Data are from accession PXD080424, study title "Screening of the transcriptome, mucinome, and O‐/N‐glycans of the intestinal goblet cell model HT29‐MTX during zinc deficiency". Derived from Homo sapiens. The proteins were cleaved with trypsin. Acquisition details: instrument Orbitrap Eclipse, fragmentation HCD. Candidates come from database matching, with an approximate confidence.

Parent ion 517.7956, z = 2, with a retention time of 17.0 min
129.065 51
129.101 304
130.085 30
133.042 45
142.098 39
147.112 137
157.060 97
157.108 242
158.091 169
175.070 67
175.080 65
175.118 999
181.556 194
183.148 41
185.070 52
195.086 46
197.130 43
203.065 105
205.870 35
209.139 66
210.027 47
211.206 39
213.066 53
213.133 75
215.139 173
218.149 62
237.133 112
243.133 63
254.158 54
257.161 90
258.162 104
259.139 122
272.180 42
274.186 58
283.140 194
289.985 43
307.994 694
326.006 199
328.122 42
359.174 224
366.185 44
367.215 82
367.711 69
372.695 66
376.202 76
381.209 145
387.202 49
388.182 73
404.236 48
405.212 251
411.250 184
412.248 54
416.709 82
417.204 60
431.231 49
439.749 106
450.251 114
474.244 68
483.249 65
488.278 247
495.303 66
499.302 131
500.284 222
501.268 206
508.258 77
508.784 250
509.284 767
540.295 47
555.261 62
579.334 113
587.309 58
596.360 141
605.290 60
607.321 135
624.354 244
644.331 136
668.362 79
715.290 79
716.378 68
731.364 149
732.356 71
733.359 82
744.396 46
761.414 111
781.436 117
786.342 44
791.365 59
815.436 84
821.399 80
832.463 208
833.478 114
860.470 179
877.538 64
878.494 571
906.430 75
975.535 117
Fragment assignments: y1 +R 175.118 | y2 +V 274.186 | y3 +H 411.250 | y4 +E 540.295 | y5 +Q 668.362 | y6 +L 781.436 | y7 +P 878.494 | y7^2 439.749 | b2 +RP 254.158 | b4 +LQ 495.303 | b5 +E 624.354 | b6 +H 761.414 | b6^2 381.209 | b7 +V 860.470 | y1-H2O 157.108 | y1-NH3 158.091 | y2-NH3 257.161 | y7-NH3^2 431.231 | b2-NH3 237.133 | b5-NH3 607.321 | b6-NH3 744.396 | b6-NH3^2 372.695 | a5 596.360 | prec-H2O^2 508.784 | prec-NH3^2 509.284 | internal-LQEH 508.258
Peptide: RPLQEHVR
Conf.: 0.99
PTMs: none
Elemental formula: C44H75N17O12
Intensity explained: 41%
Bond coverage: 7 of 7
From protein: Agrin (AGRN, O00468)
Neutral mass: 1033.577 Da
Order taken from the database: none